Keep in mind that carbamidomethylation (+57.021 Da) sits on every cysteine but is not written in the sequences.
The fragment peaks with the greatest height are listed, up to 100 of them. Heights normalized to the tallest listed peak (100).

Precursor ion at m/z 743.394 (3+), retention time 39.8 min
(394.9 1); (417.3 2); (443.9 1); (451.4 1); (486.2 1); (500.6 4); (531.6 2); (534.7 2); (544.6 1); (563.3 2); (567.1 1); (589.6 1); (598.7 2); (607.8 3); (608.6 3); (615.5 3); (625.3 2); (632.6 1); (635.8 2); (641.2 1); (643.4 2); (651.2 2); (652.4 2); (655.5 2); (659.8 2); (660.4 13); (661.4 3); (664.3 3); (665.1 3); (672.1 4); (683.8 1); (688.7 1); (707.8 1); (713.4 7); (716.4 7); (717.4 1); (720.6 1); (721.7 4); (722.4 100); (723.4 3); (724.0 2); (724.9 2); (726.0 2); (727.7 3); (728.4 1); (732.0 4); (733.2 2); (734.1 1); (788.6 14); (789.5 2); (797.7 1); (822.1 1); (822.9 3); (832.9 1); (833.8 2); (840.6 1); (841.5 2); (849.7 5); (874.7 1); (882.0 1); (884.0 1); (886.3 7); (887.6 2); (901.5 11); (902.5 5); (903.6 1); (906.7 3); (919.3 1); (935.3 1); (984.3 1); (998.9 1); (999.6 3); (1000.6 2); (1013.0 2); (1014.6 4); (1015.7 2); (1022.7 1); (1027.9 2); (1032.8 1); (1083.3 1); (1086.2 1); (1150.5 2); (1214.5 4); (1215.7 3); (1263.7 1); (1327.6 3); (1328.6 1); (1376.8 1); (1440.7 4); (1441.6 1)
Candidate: M[+15.9949]NLRPEEISQIIKNEIER
Est. probability: 0.99
Modified residues: oxidation on M1 | Formula: C94H162N28O32S | Calculated monoisotopic mass: 2227.1631 Da | Bond coverage: 8 of 17 | Neutral mass: 2227.160 Da
Ions assigned: [(788.6, "y6"), (660.4, "y5"), (901.5, "y7"), (886.3, "b7"), (902.5, "y7 isotope"), (849.7, "y14^2+"), (1014.6, "y8"), (672.1, "y11^2+"), (1214.5, "b10"), (1440.7, "b12"), (664.3, "b11^2+"), (906.7, "b15^2+"), (661.4, "y5 isotope"), (999.6, "b8"), (615.5, "y10^2+"), (1215.7, "b10 isotope"), (1327.6, "b11"), (607.8, "b10^2+"), (789.5, "y6 isotope"), (1015.7, "y8 isotope"), (1000.6, "b8 isotope"), (1441.6, "b12 isotope"), (1328.6, "b11 isotope")]

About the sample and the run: Species listed for the study: Acetobacterium wieringae and Anaerotignum neopropionicum DSM 3847. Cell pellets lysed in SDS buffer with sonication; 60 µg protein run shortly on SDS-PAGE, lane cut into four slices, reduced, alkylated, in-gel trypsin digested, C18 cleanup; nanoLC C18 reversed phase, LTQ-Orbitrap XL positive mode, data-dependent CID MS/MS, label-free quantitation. Recorded for this sample: strain: Acetobacterium wieringae strain JM + Anaerotignum neopropionicum DSM 3847; material: cell pellet; treatment: carbon monoxide with 20 mM acetate; medium: basal medium with 1 mM formate, 0.1 g/L yeast extract, 20 mM acetate, CO/N2/CO2 (50:30:20) headspace; time: day 4; extract: SDS lysate, in-gel trypsin digest; fraction: gel slice 1. The peptides come from proteins digested with trypsin. MS/MS fragmentation: CID. Low-resolution MS/MS; allow 0.5 m/z on fragment masses.